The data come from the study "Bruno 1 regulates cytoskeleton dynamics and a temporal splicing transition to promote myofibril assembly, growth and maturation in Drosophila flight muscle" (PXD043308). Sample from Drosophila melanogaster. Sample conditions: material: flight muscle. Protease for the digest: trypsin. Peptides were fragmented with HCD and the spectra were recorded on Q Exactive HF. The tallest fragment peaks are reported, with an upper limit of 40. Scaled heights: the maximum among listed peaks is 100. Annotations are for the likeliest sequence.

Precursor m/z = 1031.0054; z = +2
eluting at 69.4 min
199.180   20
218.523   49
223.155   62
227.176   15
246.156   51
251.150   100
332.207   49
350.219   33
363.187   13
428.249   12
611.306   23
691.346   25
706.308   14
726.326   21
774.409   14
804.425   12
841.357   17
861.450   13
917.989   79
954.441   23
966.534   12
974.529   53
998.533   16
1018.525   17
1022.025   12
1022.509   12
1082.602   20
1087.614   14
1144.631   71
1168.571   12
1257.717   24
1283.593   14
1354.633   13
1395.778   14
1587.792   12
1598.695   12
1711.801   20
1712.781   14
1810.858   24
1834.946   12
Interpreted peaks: y3 (363.19), y5 (611.31), y6 (726.33), y7 (841.36), y8 (954.44), y10 (1168.57), y11 (1283.59), y12 (1354.63), y14 (1598.70), y15 (1711.80), y16 (1810.86), b2 (251.15), b3 (350.22), b3-H2O (332.21), a2 (223.16), internal LL-CO (199.18), internal LL (227.18)
Likeliest peptide: HLVLDEADTLLDDTFTDK
Est. probability: 99%
Molecular formula: C90H141N21O34 | Precursor mass error: +0.6 ppm | Bond coverage: 11 of 17 | From protein: DEAD box protein 21E2 (Dbp21E2, Q9VPT3) | Measured neutral mass: 2059.996 Da | Order not fixed by the main ion series: H1-L2, D5-E6, T9-L10, T14-F15, T16-K18